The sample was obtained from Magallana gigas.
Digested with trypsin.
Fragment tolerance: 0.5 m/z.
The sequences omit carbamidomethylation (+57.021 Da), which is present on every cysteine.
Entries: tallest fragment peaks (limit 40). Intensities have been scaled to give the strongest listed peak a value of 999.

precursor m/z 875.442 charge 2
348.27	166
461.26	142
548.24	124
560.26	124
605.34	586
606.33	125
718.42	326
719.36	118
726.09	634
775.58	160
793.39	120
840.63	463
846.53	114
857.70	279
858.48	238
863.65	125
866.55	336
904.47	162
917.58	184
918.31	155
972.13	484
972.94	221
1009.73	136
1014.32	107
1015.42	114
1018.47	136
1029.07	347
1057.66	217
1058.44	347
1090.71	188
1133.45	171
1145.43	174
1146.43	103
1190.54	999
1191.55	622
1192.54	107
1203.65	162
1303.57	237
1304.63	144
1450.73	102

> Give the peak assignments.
[(348.27, "y4"), (461.26, "y5"), (548.24, "y6"), (560.26, "b5"), (605.34, "y7"), (606.33, "y7 iso1"), (718.42, "y8"), (719.36, "y8 iso1"), (726.09, "y14 2+"), (775.58, "y15 2+"), (846.53, "b8"), (866.55, "precursor-H2O 2+"), (904.47, "y9"), (1014.32, "b9-H2O"), (1015.42, "b9-NH3"), (1018.47, "y10"), (1133.45, "y11"), (1145.43, "b10"), (1146.43, "b10 iso1"), (1190.54, "y12"), (1191.55, "y12 iso1"), (1303.57, "y13"), (1304.63, "y13 iso1"), (1450.73, "y14")]

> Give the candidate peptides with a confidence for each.
EAVFLGDNWLGSLSGGK
ID confidence: confident, 99%
Could also be: -

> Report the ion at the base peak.
The m/z 1190.54 peak is y12, meaning the last 12 residues (GDNWLGSLSGGK), charge 1+.